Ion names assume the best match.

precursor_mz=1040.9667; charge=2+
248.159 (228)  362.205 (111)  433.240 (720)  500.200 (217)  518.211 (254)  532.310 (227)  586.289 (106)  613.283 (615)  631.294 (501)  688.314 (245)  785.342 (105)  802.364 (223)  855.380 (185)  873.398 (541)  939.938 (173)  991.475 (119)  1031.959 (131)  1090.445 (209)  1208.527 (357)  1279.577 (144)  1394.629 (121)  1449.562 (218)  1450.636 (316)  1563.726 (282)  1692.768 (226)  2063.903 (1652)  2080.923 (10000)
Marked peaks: 248.159 y2 +TK; 362.205 y3 +N; 433.240 y4 +A; 532.310 y5 +V; 991.475 y9; 1208.527 y11 +GC[Carbamidomethyl]; 1279.577 y12 +A; 1450.636 y14 +GN; 1563.726 y15 +L; 1692.768 y16 +E; 939.938 y18 2+ +SV; 518.211 b5; 631.294 b6 +L; 688.314 b7 +G; 802.364 b8 +N; 873.398 b9 +A; 1090.445 b11 +GC[Carbamidomethyl]; 500.200 b5-H2O; 613.283 b6-H2O; 785.342 b8-NH3; 855.380 b9-H2O; 1031.959 prec-H2O 2+; 2080.923 prec
Top hit: SDSVELGNAGC[Carbamidomethyl]GDWTVANTK
Confidence: confident, 99%
Elemental formula: C85H133N25O34S | Explained intensity: 88% | From protein: Putative auto-transporter adhesin head GIN domain-containing protein (CCNA_01303, A0A0H3C707) | Residues: 129-148 | Species: Caulobacter vibrioides | Observed mass: 2079.919 Da | Order not fixed by the main ion series: S1-D2, S3-V4, G10-C11, G12-T15, T19-K20

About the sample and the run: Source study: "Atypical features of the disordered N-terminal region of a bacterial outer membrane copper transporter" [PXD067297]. This sample is of Caulobacter vibrioides NA1000 origin. Sample conditions: strain: NA1000; medium: PYE. Protease for the digest: trypsin. Mass spectrometer used: timsTOF Pro.